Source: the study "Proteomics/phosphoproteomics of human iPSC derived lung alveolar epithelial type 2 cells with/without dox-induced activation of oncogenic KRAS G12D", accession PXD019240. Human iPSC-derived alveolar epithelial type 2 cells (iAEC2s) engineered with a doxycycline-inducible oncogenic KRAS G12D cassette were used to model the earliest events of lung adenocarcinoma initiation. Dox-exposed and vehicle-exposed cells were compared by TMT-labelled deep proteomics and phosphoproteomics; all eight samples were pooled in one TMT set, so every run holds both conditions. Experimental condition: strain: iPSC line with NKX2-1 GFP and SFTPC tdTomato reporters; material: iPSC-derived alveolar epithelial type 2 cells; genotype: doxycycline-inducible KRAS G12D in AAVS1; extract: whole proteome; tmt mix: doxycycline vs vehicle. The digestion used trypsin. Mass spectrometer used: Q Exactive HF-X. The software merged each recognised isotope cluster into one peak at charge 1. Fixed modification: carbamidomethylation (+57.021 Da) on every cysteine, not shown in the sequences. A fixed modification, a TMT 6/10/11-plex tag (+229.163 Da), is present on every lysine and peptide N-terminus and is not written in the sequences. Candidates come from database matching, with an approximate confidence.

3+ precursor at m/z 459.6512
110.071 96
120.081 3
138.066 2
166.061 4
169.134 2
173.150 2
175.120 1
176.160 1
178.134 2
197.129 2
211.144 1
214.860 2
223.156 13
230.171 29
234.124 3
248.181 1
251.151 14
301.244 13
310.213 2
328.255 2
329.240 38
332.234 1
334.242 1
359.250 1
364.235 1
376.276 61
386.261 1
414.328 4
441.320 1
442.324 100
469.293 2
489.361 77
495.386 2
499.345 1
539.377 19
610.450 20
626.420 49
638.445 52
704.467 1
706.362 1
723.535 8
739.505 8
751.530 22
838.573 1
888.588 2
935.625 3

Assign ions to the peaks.
m/z 376.276: y1 +K
m/z 489.361: y2 +L
m/z 626.420: y3 +H
m/z 739.505: y4 +L
m/z 838.573: y5 +V
m/z 935.625: y6 +P
m/z 329.240: b1 +V
m/z 442.324: b2 +L
m/z 539.377: b3 +P
m/z 638.445: b4 +V
m/z 751.530: b5 +L
m/z 888.588: b6 +H
m/z 359.250: y1-NH3
m/z 301.244: a1
m/z 414.328: a2
m/z 610.450: a4
m/z 723.535: a5
m/z 169.134: int PV-CO
m/z 197.129: int PV
m/z 211.144: int LP
m/z 223.156: int LH-CO
m/z 251.151: int LH
m/z 310.213: int LPV
m/z 364.235: int LHL
m/z 110.071: Imm-H
m/z 230.171: tag ion

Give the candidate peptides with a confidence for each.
{"VLPVLHLK": 0.99}

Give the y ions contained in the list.
y1, y2, y3, y4, y5 and y6.

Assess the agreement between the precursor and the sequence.
The calculated m/z comes out at 459.6513, for an error of -0.2 ppm.

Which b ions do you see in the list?
b1, b2, b3, b4, b5 and b6.